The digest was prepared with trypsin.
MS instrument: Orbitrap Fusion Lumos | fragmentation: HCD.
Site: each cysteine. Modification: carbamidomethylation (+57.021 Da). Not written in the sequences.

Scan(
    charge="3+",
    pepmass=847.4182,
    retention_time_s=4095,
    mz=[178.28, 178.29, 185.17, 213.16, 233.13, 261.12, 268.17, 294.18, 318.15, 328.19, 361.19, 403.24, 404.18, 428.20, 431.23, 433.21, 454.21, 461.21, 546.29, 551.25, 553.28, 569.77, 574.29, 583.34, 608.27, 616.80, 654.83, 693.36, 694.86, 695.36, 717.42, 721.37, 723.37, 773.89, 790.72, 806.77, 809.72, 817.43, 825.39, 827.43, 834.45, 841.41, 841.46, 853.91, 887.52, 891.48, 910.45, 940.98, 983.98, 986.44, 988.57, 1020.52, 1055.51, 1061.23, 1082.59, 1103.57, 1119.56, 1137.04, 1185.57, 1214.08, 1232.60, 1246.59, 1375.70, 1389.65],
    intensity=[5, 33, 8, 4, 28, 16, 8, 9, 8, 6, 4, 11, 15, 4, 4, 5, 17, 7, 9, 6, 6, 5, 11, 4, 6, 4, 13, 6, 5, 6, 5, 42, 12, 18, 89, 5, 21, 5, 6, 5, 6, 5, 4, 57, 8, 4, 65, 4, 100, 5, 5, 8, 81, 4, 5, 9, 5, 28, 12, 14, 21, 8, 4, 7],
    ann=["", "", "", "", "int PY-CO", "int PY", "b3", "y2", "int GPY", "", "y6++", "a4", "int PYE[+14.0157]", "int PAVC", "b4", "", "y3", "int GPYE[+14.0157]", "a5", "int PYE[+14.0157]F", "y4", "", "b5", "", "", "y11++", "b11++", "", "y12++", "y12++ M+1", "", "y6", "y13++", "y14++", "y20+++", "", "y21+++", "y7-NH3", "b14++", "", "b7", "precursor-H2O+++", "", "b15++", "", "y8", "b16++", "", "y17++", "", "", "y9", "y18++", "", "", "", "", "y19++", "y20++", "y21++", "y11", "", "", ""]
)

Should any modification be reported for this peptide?
Yes, it carries methylation on E5.

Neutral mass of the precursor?
M = (m/z − 1.00728) × 3 = 2539.233 Da.

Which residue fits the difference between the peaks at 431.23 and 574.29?
The gap is 143.06, which matches glutamate (E) with methylation, residue mass 143.06.

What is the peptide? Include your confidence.
LGPYE[+14.0157]FICTGRPDEGIPAVCFK [fairly high]